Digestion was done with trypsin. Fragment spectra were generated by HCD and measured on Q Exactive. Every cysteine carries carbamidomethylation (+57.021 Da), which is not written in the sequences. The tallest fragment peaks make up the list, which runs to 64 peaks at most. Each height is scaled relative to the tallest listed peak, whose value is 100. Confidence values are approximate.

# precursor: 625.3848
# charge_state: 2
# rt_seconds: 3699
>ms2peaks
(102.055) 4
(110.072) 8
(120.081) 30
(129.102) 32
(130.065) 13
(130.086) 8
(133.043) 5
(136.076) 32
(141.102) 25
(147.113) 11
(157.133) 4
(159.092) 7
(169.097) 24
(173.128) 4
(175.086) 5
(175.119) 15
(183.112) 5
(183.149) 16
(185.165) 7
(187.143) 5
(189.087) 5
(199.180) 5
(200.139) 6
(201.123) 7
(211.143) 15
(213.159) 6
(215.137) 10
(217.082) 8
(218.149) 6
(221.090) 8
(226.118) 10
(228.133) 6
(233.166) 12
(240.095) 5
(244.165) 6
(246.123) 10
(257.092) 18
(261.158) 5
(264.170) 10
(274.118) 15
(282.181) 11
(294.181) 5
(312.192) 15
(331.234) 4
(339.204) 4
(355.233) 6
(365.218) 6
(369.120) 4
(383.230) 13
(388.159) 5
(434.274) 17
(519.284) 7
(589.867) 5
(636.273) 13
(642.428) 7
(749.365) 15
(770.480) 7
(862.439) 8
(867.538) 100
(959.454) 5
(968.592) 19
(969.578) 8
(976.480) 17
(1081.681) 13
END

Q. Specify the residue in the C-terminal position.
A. R, that is, arginine.

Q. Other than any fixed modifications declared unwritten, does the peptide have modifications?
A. Nope.

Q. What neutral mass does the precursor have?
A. 1248.755 Da = 2 × (m/z − 1.00728).

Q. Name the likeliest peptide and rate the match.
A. APLTPQLLLQR
How sure: 99%

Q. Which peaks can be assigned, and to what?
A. y1 = 175.119, y5 = 642.428, y6 = 770.480, y7 = 867.538, y7^2 = 434.274, y8 = 968.592, y9 = 1081.681, y10^2 = 589.867, b2 = 169.097, b3 = 282.181, b4 = 383.230, b3-H2O = 264.170, b4-H2O = 365.218, a2 = 141.102, a4 = 355.233, internal-PLT-H2O = 294.181, internal-PLT = 312.192, internal-PQL = 339.204